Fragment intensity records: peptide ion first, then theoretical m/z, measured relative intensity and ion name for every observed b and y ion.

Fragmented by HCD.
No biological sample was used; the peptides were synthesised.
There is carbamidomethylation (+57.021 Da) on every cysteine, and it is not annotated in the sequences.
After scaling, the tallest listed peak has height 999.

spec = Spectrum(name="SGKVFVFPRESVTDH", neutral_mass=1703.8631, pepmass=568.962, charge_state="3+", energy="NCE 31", m_z=np.array([145.0608, 156.0768, 271.1037, 273.1557, 372.1514, 372.2242, 470.7278, 471.2198, 519.2925, 544.2620, 558.2518, 593.7962, 617.8326, 618.3610, 667.3304, 716.8646, 765.4294, 775.4041, 780.9121, 940.4483, 1087.5167, 1186.5851]), h=np.array([20, 609, 150, 230, 80, 420, 100, 50, 80, 220, 20, 240, 10, 60, 999, 649, 20, 90, 30, 80, 50, 30]), ann=["b_2", "y_1", "y_2", "b_3", "y_3", "b_4", "y_8++", "y_4", "b_5", "y_9++", "y_5", "y_10++", "b_11++", "b_6", "y_11++", "y_12++", "b_7", "b_14++", "y_13++", "y_8", "y_9", "y_10"])

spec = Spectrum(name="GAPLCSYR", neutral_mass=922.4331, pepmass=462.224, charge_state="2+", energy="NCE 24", m_z=np.array([129.0659, 226.1186, 398.1945, 425.2143, 585.2449, 698.3290, 795.3818]), h=np.array([30, 10, 999, 20, 130, 50, 80]), ann=["b_2", "b_3", "y_6++", "y_3", "y_4", "y_5", "y_6"])

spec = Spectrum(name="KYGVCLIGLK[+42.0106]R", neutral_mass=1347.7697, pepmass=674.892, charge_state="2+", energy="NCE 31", m_z=np.array([175.1190, 292.1656, 345.2245, 349.1870, 448.2554, 458.3085, 515.3300, 608.2861, 610.8446, 628.4141, 721.3702, 741.4981, 834.4542, 891.4757, 901.5288, 1000.5972, 1004.5598, 1057.6187, 1174.6653, 1220.6820]), h=np.array([110, 130, 40, 40, 80, 30, 410, 40, 50, 300, 60, 230, 80, 20, 739, 150, 30, 999, 20, 679]), ann=["y_1", "b_2", "y_2", "b_3", "b_4", "y_3", "y_4", "b_5", "y_10++", "y_5", "b_6", "y_6", "b_7", "b_8", "y_7", "y_8", "b_9", "y_9", "b_10", "y_10"])

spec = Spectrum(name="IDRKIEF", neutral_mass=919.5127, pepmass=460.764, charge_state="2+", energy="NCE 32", m_z=np.array([166.0863, 229.1183, 257.1608, 295.1288, 313.7029, 346.7081, 378.2242, 385.2194, 404.2216, 513.3143, 536.3079, 626.3984, 692.4090, 755.4410, 807.4359]), h=np.array([999, 70, 20, 60, 250, 100, 639, 180, 20, 539, 30, 629, 220, 500, 110]), ann=["y_1", "b_2", "b_4++", "y_2", "b_5++", "y_5++", "b_6++", "b_3", "y_6++", "b_4", "y_4", "b_5", "y_5", "b_6", "y_6"])

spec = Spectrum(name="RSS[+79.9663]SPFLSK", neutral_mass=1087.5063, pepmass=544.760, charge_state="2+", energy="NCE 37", m_z=np.array([147.1128, 234.1448, 244.1404, 298.1154, 347.2289, 498.1708, 591.3501, 595.2236, 742.2920, 855.3760]), h=np.array([539, 999, 30, 50, 190, 390, 50, 30, 629, 120]), ann=["y_1", "y_2", "b_2", "b_5++", "y_3", "b_4", "y_5", "b_5", "b_6", "b_7"])

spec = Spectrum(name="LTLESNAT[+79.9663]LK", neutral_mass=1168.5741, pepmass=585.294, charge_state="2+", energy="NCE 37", m_z=np.array([147.1128, 215.1390, 260.1969, 713.3229, 842.3655, 1056.4973]), h=np.array([629, 999, 250, 330, 170, 170]), ann=["y_1", "b_2", "y_2", "y_6", "y_7", "y_9"])

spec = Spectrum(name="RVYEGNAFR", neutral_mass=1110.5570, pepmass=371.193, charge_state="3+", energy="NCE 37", m_z=np.array([175.1190, 256.1768, 322.1874, 393.2245, 419.2401, 507.2674, 548.2827, 564.2889, 605.3042, 693.3315, 719.3471]), h=np.array([999, 627, 414, 414, 648, 138, 244, 138, 191, 21, 53]), ann=["y_1", "b_2", "y_2", "y_3", "b_3", "y_4", "b_4", "y_5", "b_5", "y_6", "b_6"])

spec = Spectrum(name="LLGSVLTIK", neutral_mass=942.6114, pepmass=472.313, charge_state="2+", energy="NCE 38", m_z=np.array([147.1128, 227.1754, 260.1969, 284.1969, 361.2445, 371.2289, 470.2973, 474.3286, 573.3970, 660.4291, 684.4291, 717.4505, 830.5346]), h=np.array([410, 290, 350, 50, 619, 30, 30, 350, 90, 90, 20, 999, 310]), ann=["y_1", "b_2", "y_2", "b_3", "y_3", "b_4", "b_5", "y_4", "y_5", "y_6", "b_7", "y_7", "y_8"])

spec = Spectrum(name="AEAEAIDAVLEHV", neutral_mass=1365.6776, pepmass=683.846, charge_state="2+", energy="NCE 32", m_z=np.array([201.0870, 255.1452, 272.1241, 384.1878, 401.1667, 472.2038, 497.2718, 585.2878, 596.3402, 667.3774, 782.4043, 895.4883, 966.5255, 1095.5681, 1166.6052]), h=np.array([999, 470, 619, 180, 150, 120, 250, 20, 100, 140, 350, 220, 230, 90, 110]), ann=["b_2", "y_2", "b_3", "y_3", "b_4", "b_5", "y_4", "b_6", "y_5", "y_6", "y_7", "y_8", "y_9", "y_10", "y_11"])

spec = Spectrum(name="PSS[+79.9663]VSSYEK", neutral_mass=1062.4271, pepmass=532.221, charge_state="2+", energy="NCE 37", m_z=np.array([147.1128, 185.0921, 276.1554, 307.1450, 352.0904, 439.2187, 451.1588, 526.2507, 538.1909, 613.2828, 712.3512, 879.3495, 966.3816]), h=np.array([829, 460, 529, 70, 290, 490, 20, 500, 40, 999, 280, 80, 70]), ann=["y_1", "b_2", "y_2", "y_5++", "b_3", "y_3", "b_4", "y_4", "b_5", "y_5", "y_6", "y_7", "y_8"])

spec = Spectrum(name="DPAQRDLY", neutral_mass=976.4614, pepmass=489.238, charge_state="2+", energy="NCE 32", m_z=np.array([182.0812, 213.0870, 284.1241, 284.6455, 295.1652, 342.1590, 398.7010, 431.7245, 566.2933, 568.2838, 683.3107, 694.3519, 765.3890, 796.3948, 862.4418]), h=np.array([430, 270, 120, 120, 30, 110, 40, 300, 210, 220, 220, 589, 999, 150, 60]), ann=["y_1", "b_2", "b_3", "b_5++", "y_2", "b_6++", "b_7++", "y_7++", "y_4", "b_5", "b_6", "y_5", "y_6", "b_7", "y_7"])